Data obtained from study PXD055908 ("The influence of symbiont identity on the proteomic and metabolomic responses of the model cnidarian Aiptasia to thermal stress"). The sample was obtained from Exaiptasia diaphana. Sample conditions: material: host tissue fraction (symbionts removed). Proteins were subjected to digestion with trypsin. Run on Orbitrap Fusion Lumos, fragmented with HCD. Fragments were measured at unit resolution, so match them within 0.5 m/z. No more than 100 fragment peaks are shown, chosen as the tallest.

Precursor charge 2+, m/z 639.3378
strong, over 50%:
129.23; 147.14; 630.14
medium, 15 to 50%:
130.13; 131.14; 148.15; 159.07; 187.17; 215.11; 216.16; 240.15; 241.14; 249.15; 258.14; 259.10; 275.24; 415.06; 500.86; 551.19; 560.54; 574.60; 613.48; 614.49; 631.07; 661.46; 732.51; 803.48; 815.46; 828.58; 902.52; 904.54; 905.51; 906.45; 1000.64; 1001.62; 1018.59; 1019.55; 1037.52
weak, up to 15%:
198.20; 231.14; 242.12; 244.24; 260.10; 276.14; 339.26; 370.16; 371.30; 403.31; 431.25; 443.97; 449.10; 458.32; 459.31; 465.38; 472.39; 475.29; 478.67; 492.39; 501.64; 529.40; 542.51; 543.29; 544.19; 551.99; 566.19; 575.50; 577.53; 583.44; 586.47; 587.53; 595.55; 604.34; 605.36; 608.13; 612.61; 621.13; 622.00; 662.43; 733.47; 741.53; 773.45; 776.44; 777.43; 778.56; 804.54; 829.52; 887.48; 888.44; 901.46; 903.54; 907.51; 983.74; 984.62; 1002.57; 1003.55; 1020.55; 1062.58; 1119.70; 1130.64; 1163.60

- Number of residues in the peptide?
  Residues: 13.

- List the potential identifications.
  SATNTAASDALKK
How sure: 99%

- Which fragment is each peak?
  p-H2O 2+ = 630.14, y1 = 147.14, y8 = 803.48, y7 = 732.51, y9 = 904.54, y2 = 275.24, y10 = 1018.59, y11 2+ = 560.54, y6 = 661.46, b2 = 159.07, y4 = 459.31, b3 = 260.10, y8 13C = 804.54, y7 13C = 733.47, y3-NH3 = 371.30, b5 = 475.29, y11 = 1119.70, y9-NH3 = 887.48